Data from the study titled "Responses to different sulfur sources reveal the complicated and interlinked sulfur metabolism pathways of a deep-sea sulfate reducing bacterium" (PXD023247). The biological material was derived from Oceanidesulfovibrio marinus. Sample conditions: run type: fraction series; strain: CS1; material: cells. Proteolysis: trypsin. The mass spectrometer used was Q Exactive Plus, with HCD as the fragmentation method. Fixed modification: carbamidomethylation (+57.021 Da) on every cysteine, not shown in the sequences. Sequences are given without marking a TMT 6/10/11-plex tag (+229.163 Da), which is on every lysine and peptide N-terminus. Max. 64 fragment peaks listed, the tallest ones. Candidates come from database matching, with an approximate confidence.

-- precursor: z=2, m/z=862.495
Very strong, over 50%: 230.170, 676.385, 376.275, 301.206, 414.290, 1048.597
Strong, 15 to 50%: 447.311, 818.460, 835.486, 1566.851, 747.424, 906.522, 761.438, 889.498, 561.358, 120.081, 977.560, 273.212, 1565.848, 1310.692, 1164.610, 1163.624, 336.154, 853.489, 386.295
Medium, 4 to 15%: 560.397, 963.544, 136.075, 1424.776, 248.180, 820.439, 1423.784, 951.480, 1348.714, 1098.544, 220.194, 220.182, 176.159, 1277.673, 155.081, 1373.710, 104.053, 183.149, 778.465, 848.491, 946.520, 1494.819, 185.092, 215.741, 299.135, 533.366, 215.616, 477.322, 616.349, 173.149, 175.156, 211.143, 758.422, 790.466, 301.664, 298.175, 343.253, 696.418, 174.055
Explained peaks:
376.28 y(1)
447.31 y(2)
560.40 y(3)
778.47 y(4)
835.49 y(5)
906.52 y(6)
977.56 y(7)
1048.60 y(8)
1163.62 y(9)
1310.69 y(10)
1423.78 y(11)
301.21 b(1)
414.29 b(2)
561.36 b(3)
676.39 b(4)
747.42 b(5)
818.46 b(6)
889.50 b(7)
946.52 b(8)
1277.67 b(10)
1348.71 b(11)
761.44 y(4)-17
273.21 a(1)
386.30 a(2)
533.37 a(3)
790.47 a(6)
853.49 parent-18^2+
120.08 immonium F
230.17 cleaved tag
1424.78 y(11) iso1
Sequences that fit:
* ALFDAAAGW[Dioxidation]LAK: 90%
Mods: dioxidation on W9
Formula: C75[13C]8H128N16[15N]2O21
Bonds covered: 11 of 11
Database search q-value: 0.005
Precursor neutral mass: 1722.975 Da
Order not shown by the fragments: none